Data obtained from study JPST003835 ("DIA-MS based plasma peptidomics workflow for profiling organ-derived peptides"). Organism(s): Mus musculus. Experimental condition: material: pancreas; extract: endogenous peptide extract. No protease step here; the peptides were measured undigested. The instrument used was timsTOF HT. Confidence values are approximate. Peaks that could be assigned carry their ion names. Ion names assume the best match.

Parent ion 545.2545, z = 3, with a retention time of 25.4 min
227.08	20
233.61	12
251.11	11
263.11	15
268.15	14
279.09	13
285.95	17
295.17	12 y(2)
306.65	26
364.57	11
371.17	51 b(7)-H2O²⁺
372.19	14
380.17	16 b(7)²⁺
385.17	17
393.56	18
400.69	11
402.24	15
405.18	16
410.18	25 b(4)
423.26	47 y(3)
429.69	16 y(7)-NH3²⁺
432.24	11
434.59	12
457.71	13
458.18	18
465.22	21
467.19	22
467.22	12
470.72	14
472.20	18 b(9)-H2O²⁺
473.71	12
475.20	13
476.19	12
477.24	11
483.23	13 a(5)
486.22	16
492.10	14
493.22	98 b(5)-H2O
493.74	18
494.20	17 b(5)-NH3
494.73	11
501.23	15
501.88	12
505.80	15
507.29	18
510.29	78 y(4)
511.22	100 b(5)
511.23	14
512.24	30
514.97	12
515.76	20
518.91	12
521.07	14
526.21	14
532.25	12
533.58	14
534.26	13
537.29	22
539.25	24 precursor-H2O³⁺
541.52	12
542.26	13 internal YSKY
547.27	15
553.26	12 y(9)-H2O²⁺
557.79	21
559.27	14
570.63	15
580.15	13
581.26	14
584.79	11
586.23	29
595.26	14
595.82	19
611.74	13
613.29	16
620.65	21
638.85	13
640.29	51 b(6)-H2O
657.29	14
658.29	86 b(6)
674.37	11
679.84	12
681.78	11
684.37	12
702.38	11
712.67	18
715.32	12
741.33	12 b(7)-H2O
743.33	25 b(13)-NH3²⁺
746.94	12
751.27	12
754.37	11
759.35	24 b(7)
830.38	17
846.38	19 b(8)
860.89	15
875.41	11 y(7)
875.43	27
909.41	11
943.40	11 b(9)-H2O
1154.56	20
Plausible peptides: {"HSQGTFTSDYSKYL": "confident"}
Monoisotopic mass: 1632.7420 Da; Share of listed intensity explained: 40%; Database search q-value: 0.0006; Source protein: Pro-glucagon (Gcg, P55095); Residues: 53-66; Order not shown by the fragments: H1-G4, D9-Y10, Y13-L14